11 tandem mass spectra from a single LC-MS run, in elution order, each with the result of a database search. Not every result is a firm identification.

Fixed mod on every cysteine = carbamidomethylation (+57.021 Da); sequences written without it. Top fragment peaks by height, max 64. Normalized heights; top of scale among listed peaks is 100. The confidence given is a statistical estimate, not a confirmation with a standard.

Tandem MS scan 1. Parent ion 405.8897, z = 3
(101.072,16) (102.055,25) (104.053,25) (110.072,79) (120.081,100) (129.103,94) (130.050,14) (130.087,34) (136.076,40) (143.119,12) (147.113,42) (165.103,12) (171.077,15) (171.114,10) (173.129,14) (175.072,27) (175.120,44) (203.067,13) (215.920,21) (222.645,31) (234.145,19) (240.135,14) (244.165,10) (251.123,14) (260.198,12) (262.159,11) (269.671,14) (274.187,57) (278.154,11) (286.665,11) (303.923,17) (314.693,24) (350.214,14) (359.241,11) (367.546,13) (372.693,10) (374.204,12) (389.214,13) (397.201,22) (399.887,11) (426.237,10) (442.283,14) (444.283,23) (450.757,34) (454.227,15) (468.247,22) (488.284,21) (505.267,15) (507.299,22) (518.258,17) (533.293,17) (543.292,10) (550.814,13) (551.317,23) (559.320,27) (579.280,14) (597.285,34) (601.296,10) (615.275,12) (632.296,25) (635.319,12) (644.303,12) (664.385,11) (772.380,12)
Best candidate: DSIYRHPSLK (confident)
Matched peaks:
110.072	immonium H
129.103	y1-H2O
130.087	y1-NH3
136.076	immonium Y
147.113	y1
175.072	a2
203.067	b2
222.645	y4^2+
260.198	y2
367.546	y9^3+
399.887	prec-H2O^3+
444.283	y4
450.757	y7^2+
507.299	y8^2+
550.814	y9^2+
635.319	b5
772.380	b6

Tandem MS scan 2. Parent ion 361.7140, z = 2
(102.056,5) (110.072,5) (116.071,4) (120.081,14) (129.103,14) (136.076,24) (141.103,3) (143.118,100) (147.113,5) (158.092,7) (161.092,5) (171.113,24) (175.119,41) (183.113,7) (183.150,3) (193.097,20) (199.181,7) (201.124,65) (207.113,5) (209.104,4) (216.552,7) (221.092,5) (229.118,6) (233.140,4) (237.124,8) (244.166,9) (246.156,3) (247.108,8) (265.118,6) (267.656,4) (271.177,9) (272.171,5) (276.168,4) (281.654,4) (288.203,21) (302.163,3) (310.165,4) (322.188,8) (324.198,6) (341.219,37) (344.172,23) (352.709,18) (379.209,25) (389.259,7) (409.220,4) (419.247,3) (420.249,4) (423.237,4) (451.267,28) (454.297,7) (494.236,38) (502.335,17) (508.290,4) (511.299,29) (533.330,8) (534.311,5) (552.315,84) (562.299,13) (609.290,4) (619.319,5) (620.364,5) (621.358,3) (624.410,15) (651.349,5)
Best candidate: GLPGPPGK (tentative)
Matched peaks:
129.103	y1-H2O
143.118	a2
147.113	y1
171.113	b2
352.709	prec-H2O^2+
552.315	y6

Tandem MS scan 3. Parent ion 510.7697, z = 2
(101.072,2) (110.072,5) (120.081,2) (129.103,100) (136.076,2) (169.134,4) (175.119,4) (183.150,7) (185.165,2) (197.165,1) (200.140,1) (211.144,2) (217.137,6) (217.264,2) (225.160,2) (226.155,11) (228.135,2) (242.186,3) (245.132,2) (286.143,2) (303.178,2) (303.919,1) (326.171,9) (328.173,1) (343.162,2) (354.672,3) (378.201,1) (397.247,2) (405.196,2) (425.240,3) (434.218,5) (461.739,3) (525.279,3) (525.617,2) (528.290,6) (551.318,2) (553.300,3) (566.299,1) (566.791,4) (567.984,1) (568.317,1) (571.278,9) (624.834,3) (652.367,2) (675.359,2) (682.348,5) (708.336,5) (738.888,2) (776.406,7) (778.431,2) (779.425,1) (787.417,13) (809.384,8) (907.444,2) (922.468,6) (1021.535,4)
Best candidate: IMTFPQQR (fairly confident)
Matched peaks:
101.072	immonium Q
120.081	immonium F
175.119	y1
217.137	a2
245.132	b2
303.178	y2
328.173	b3-H2O
528.290	y4
675.359	y5
776.406	y6
907.444	y7
Further peaks fit a co-eluting peptide: LKPKPIDVQVITHHMQR, charge 4, m/z 510.79; its peaks: b2 242.186, y3 434.218, y4 571.278, y5 708.336, y6 809.384, y7 922.468, y8 1021.535

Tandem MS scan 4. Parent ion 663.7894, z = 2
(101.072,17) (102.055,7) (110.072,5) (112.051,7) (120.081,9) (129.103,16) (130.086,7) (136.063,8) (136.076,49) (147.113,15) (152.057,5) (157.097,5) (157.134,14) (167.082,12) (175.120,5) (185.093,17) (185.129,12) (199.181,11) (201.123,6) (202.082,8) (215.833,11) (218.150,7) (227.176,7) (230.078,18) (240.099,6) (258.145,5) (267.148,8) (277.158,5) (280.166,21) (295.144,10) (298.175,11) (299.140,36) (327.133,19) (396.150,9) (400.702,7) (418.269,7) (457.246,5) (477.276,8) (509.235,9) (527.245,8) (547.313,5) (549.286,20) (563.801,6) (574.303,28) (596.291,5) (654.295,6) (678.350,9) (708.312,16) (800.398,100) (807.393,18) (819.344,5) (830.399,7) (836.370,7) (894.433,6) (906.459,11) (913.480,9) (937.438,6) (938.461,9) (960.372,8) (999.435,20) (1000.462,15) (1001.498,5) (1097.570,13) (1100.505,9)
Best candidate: YYYQGCASWK as its M+1 isotope (leaning)
Matched peaks:
101.072	immonium Q
129.103	y1-H2O
130.086	y1-NH3
136.076	immonium Y
147.113	y1
299.140	a2
327.133	b2
708.312	y6
819.344	y7-NH3
836.370	y7
999.435	y8
Further peaks fit a co-eluting peptide: NDPSLPEPACVK, charge 2, m/z 663.82; its peaks: b2 230.078, b5 527.245, y5 574.303, y7 800.398, y8 913.480, y10 1097.570

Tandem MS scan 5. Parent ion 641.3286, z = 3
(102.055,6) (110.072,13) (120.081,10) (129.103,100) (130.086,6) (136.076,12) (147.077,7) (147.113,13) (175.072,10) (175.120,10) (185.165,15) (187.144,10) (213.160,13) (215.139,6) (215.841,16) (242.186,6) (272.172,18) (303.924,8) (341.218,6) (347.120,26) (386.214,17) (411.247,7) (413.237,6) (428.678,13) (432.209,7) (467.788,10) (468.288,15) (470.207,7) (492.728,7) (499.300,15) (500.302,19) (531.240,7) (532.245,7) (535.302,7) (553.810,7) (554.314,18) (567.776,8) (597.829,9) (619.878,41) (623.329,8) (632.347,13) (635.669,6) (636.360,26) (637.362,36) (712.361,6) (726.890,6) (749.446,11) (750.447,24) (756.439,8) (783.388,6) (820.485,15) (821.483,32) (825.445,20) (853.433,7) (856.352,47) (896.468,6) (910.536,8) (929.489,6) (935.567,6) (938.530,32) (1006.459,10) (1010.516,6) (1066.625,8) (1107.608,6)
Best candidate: RPEELSLLKPSSDYCK (fairly confident)
Matched peaks:
102.055	immonium E
129.103	y1-H2O
130.086	y1-NH3
136.076	immonium Y
147.113	y1
428.678	y7^2+
470.207	y3
492.728	y8^2+
712.361	b6
726.890	b13^2+
825.445	b7
856.352	y7
910.536	a8
938.530	b8
1066.625	b9

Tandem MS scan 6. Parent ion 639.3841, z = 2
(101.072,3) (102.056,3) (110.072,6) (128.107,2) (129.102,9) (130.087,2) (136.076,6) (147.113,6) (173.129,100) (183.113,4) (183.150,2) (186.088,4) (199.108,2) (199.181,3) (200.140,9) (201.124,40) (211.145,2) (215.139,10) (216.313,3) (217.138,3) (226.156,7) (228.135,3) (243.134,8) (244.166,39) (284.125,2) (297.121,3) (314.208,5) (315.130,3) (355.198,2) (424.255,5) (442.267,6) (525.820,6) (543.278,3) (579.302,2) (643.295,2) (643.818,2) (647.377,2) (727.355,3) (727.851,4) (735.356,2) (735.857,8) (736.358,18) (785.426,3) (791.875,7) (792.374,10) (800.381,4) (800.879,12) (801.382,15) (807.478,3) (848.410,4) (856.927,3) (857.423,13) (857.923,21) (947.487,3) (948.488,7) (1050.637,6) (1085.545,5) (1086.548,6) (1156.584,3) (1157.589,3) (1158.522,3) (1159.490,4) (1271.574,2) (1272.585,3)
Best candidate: QVPLQLQQVPK (fairly confident)
Matched peaks:
101.072	a1
129.102	y1-H2O
130.087	y1-NH3
147.113	y1
200.140	a2
226.156	y2-H2O
228.135	b2
244.166	y2
525.820	y9^2+
807.478	b7
1050.637	y9

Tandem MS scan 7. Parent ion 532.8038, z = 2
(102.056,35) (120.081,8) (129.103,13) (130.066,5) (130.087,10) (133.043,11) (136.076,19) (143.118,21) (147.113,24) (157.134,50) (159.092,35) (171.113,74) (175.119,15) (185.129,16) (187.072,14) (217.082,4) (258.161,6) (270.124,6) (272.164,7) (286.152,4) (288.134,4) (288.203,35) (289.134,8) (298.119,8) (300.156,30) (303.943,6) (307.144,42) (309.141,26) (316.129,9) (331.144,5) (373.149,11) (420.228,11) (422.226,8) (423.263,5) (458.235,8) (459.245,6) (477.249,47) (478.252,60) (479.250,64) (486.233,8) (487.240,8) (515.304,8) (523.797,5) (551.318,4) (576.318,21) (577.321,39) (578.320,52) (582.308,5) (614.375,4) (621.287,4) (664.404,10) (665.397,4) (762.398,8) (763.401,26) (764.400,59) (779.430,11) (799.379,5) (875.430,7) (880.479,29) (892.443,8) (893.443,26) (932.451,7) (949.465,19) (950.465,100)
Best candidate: ALTDLQYIK (confident)
Matched peaks:
129.103	y1-H2O
130.087	y1-NH3
136.076	immonium Y
147.113	y1
157.134	a2
185.129	b2
423.263	y3
523.797	prec-H2O^2+
551.318	y4
664.404	y5
762.398	y6-NH3
779.430	y6
880.479	y7
Further peaks fit a co-eluting peptide: LGEWVGLCK, charge 2, m/z 531.28; its peaks: b2 171.113, b3 300.156, y2 307.144, y3 420.228, y4 477.249, b4 486.233, y5 576.318

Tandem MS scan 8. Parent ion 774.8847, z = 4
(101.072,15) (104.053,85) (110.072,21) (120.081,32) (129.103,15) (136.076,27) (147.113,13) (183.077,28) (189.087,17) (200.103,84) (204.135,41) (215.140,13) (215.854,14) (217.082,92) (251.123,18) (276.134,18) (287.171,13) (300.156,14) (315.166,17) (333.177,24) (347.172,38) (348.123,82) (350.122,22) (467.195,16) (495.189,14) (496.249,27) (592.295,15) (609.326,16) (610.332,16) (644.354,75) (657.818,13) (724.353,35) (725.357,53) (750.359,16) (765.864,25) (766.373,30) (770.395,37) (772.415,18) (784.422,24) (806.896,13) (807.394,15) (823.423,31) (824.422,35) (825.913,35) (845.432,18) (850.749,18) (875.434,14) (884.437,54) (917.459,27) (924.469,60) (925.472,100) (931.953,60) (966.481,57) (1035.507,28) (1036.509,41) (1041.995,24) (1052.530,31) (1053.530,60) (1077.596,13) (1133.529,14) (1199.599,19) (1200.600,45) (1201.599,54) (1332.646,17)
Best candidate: AQFVTCGQDKLVHLWSSETHQPVWSR (fairly confident)
Matched peaks:
101.072	immonium Q
110.072	immonium H
120.081	immonium F
183.077	b2-NH3
200.103	b2
347.172	b3
644.354	y5
750.359	y12^2+
772.415	y6
806.896	y13^2+
807.394	y13^2+ M+1
850.749	b22^3+
875.434	y14^2+
884.437	y22^3+
917.459	y23^3+
966.481	y24^3+
Further peaks fit a co-eluting peptide: TDMFQTVDLYEGK, charge 2, m/z 773.86; its peaks: y1 147.113, y2 204.135, b2 217.082, y3 333.177, b3 348.123, y5 609.326, y6 724.353, y7 823.423, y8 924.469, y9 1052.530, y10 1199.599

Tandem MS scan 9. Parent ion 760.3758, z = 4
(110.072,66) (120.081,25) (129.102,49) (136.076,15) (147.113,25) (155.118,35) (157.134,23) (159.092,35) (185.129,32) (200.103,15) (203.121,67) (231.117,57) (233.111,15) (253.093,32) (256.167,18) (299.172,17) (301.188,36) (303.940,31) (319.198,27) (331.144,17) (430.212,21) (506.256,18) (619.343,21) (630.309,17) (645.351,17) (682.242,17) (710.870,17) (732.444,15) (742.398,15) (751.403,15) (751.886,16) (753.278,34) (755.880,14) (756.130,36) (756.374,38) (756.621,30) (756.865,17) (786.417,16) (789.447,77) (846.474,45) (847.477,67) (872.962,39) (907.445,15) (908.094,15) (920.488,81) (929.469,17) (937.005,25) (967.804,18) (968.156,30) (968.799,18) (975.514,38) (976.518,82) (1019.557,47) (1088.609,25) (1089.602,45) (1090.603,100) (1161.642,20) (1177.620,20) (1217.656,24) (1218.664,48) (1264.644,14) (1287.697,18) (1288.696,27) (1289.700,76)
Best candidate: HDNAEDAWNLKQEVDRLDASAILDTAK (fairly confident)
Matched peaks:
110.072	immonium H
129.102	y1-H2O
147.113	y1
159.092	immonium W
253.093	b2
301.188	y3-H2O
319.198	y3
682.242	b6
753.278	b7
755.880	prec-H2O^4+
756.130	prec-H2O^4+ M+1
756.374	prec-H2O^4+ M+2
756.621	prec-H2O^4+ M+3
786.417	y21^3+
872.962	y16^2+
929.469	y25^3+
937.005	y17^2+
967.804	y26^3+
Further peaks fit a co-eluting peptide: VMAGALEGDLFIGPK, charge 2, m/z 759.40; its peaks: b2 231.117, b5 430.212, y7 789.447, y8 846.474, y9 975.514, y13 1287.697

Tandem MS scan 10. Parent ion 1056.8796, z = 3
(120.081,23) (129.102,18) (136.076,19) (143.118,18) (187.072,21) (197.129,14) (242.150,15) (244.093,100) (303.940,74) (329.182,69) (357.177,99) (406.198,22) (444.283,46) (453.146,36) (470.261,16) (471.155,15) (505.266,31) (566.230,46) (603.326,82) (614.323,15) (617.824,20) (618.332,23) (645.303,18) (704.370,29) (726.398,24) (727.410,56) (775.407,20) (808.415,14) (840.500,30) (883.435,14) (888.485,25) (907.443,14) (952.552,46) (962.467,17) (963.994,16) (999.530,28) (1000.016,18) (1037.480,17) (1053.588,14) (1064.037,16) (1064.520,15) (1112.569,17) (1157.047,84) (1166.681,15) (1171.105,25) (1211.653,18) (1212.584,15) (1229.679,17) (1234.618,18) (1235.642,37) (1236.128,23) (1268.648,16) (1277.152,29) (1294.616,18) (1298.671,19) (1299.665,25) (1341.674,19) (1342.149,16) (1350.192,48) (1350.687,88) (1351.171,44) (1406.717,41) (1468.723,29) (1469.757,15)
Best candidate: DAGIITQETLEALAQGMQSPDEVAKQPTVK (fairly confident)
Matched peaks:
129.102	y1-H2O
187.072	b2
242.150	internal-AGI
244.093	b3
329.182	a4
357.177	b4
444.283	y4
470.261	b5
907.443	y17^2+
963.994	y18^2+
999.530	y19^2+
1064.037	y20^2+
1171.105	y22^2+
1211.653	y11
1235.642	y23^2+
1298.671	y12
1299.665	y24^2+
1341.674	y25-NH3^2+
1350.192	y25^2+
1350.687	y25^2+ M+1
1406.717	y26^2+

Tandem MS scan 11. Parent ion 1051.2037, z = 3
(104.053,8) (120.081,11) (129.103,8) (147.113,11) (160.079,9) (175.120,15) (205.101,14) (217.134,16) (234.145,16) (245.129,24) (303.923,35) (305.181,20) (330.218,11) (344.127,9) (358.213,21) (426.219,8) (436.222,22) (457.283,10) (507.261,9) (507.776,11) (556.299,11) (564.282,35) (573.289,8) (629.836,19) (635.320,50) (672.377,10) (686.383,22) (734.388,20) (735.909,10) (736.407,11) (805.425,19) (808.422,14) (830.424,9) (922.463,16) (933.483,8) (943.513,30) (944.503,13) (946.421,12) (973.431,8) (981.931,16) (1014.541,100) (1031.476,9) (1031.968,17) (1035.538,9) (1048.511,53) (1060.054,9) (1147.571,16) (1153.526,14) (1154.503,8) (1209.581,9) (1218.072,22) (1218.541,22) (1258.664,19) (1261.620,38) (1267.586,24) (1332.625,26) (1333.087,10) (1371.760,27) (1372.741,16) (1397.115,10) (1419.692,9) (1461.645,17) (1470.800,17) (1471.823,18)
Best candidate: RVSMELGGLAPFIVFDSANVDQAVAGAMASK (confident)
Matched peaks:
104.053	immonium M
120.081	immonium F
129.103	y1-H2O
147.113	y1
234.145	y2
245.129	y5-H2O^2+
305.181	y3
358.213	internal-PFI
436.222	y4
457.283	internal-PFIV
507.261	y5
507.776	b10^2+
556.299	b11^2+
564.282	y6
629.836	b12^2+
635.320	y7
686.383	b13^2+
734.388	y8
735.909	b14^2+
736.407	b14^2+ M+1
805.425	y9
830.424	b8
933.483	y10
943.513	b9
1014.541	b10
1031.476	y11-NH3
1048.511	y11
1147.571	y12
1258.664	b12
1261.620	y13
1371.760	b13
1419.692	y15

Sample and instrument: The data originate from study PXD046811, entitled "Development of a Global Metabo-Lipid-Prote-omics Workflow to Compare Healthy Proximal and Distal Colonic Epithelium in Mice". The specimen is from Mus musculus. Proximal and distal colonic epithelium of healthy wild-type mice were compared using a combined metabolomics, lipidomics and proteomics workflow. Each colon region was sampled from four mice in three biopsies each. The proteomics data are label-free. MTBE/MeOH/NH4Cl extraction; protein pellet lysed in urea, reduced, alkylated, trypsin digested, C18 desalted; nanoLC Q Exactive HF-X, DDA, positive mode. Experimental condition: genotype: wild type; health: healthy. Enzymatic digestion was performed using trypsin. Spectra were recorded on Q Exactive HF-X using HCD fragmentation.